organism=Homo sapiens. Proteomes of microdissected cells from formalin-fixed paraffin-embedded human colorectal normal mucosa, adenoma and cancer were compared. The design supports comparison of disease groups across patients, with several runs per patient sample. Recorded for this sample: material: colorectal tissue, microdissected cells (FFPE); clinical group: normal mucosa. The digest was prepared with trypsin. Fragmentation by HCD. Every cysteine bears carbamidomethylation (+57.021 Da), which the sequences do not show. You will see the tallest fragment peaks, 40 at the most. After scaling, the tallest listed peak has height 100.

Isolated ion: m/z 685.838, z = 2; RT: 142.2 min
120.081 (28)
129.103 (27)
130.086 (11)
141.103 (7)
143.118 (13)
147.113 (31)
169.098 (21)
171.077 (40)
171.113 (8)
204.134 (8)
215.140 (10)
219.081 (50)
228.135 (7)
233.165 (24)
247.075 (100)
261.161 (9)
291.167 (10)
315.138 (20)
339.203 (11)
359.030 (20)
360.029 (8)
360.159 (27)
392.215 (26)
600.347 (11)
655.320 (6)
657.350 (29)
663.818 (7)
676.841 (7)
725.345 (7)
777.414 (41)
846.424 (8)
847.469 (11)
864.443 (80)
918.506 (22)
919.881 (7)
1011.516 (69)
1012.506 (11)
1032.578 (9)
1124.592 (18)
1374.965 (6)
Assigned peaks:
147.11,y1
204.13,y2
291.17,y3
392.22,y4
777.41,y8
864.44,y9
1011.52,y10
1124.59,y11
247.08,b2
360.16,b3
129.10,y1-H2O
130.09,y1-NH3
219.08,a2
215.14,internal IT
228.14,internal NI
233.17,internal LF-CO
261.16,internal LF
120.08,F immonium
ID: N[Deamidated]MLFSGTNITSGK
Match probability: 0.99
Intensity explained: 67% | Bonds covered: 8 of 12 | Source protein: Sarcoplasmic/endoplasmic reticulum calcium ATPase 3 (ATP2A3, Q93084) | Protein positions: 206-218